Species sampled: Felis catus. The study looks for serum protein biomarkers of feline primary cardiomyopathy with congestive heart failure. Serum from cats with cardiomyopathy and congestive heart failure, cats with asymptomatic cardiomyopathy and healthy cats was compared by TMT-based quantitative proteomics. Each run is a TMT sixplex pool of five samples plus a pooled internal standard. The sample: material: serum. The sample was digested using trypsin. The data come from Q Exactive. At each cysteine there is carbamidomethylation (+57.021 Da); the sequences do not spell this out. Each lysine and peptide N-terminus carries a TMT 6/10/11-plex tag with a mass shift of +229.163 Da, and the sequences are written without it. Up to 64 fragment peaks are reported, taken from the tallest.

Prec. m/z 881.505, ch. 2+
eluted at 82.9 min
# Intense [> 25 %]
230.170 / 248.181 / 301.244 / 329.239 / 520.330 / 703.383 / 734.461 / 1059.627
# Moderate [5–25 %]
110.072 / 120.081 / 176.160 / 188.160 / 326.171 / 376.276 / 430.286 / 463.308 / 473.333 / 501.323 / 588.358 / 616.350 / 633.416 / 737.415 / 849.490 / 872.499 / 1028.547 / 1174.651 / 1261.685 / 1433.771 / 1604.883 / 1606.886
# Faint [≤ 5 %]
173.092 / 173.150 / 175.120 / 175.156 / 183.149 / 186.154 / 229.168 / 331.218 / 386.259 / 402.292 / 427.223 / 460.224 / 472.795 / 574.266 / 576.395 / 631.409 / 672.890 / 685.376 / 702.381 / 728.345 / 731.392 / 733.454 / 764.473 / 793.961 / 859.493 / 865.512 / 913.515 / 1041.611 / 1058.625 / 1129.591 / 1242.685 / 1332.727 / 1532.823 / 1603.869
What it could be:
- VTASDPLDTLGSK (almost certain, 99%)
Mods: only the fixed ones
Cleavages seen: 11 of 12
Source protein: C4a anaphylatoxin (A0ABI7YU38)
Location: 1084-1096
Species: Felis catus
Precursor neutral mass: 1760.995 Da
Order not shown by the fragments: P6-L7
Matched peaks:
m/z 173.092: internal TA
m/z 230.170: cleaved tag
m/z 301.244: a1
m/z 326.171: internal DPL
m/z 329.239: b1
m/z 376.276: y1
m/z 402.292: a2
m/z 430.286: b2
m/z 463.308: y2
m/z 473.333: a3
m/z 501.323: b3
m/z 520.330: y3
m/z 588.358: b4
m/z 633.416: y4
m/z 685.376: b5-H2O
m/z 703.383: b5
m/z 734.461: y5
m/z 849.490: y6
m/z 872.499: parent-H2O++
m/z 913.515: b7
m/z 1028.547: b8
m/z 1041.611: y8-H2O
m/z 1059.627: y8
m/z 1129.591: b9
m/z 1174.651: y9
m/z 1242.685: b10
m/z 1261.685: y10
m/z 1332.727: y11
m/z 1433.771: y12